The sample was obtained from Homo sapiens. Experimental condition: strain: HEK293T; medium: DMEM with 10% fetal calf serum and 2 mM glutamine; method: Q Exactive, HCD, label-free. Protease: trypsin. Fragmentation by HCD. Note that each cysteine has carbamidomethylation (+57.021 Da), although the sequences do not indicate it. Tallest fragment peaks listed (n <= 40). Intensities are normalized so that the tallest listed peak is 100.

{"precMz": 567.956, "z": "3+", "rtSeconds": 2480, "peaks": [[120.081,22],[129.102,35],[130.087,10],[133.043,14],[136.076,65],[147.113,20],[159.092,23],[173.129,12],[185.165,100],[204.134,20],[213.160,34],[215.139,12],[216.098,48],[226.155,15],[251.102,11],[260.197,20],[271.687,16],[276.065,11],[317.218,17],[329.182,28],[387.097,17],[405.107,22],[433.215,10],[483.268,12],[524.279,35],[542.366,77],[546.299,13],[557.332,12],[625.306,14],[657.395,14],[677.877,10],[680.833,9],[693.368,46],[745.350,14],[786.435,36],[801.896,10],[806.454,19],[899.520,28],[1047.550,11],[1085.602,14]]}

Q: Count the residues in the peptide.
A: Residue count: 14.

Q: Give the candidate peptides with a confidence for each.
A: VLEDCWIEDPKLGK
Confidence in the match: 99%

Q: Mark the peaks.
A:
ion	m/z
a2	185.165
y5	542.366
y7	786.435
y1-18	129.102
b2	213.160
y8	899.520
immonium W	159.092
internal EDC	405.107
y1	147.113
y2	204.134
internal EDC-18	387.097
y3	317.218
y5^2	271.687
internal PK	226.155
y6	657.395
y12^2	745.350
immonium C(cam)	133.043
y9	1085.602
internal DC	276.065
y13^2	801.896
y1-17	130.087
y11^2	680.833

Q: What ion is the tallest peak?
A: The identity of the m/z 185.165 peak is a2: the first 2 residues (VL), charge 1+, minus CO.

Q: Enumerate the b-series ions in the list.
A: b2.